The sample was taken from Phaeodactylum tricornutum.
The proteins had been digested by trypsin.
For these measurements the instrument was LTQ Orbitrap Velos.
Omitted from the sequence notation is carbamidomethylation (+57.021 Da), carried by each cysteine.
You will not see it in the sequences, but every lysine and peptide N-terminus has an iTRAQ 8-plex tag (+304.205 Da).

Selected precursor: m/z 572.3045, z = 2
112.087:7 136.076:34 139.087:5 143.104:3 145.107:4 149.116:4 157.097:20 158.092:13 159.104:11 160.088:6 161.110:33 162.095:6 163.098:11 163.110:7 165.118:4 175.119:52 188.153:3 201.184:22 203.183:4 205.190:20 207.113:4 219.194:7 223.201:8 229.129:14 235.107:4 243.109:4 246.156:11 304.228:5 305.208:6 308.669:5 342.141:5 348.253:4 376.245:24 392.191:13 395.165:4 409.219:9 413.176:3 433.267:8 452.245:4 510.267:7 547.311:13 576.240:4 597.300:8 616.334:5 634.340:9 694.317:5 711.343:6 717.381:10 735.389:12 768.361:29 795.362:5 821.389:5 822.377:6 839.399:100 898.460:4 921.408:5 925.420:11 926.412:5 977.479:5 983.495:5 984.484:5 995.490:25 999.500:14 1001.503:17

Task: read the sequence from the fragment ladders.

Precursor m/z 572.3045 at 2+ works out to 1142.594 Da neutral mass.

y-ion series, C-terminus onward, starting at 19.018 (water plus a proton):
y1 175.119: +156.101 = R
y2 246.156: +71.037 = A
y3 409.219: +163.063 = Y
y4 510.267: +101.048 = T
y5 597.300: +87.033 = S
y6 711.343: +114.043 = N
y7 768.361: +57.018 = G
MH+ minus the last y ion: 375.24 = A with the terminal +304.21

b fragments, read from the N-terminus, starting with one proton (1.007):
b1 376.245: +375.238 = A with the terminal +304.21
b2 433.267: +57.022 = G
b3 547.311: +114.044 = N
b4 634.340: +87.029 = S
b5 735.389: +101.049 = T
b6 898.460: +163.071 = Y
What is left from the last b ion to MH+ less water: 227.13 = maybe A + R, or L/I + N, or Q + V; order not shown

So the match is AGNSTYAR, and its mass works out to 1142.599 Da.

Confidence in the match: 99%
Assignments: 112.087 imm. R-17 | 136.076 imm. Y | 158.092 y1-17 | 175.119 y1 | 229.129 y2-17 | 246.156 y2 | 348.253 a1 | 376.245 b1 | 392.191 y3-17 | 409.219 y3 | 433.267 b2 | 510.267 y4 | 547.311 b3 | 597.300 y5 | 616.334 b4-18 | 634.340 b4 | 694.317 y6-17 | 711.343 y6 | 717.381 b5-18 | 735.389 b5 | 768.361 y7 | 898.460 b6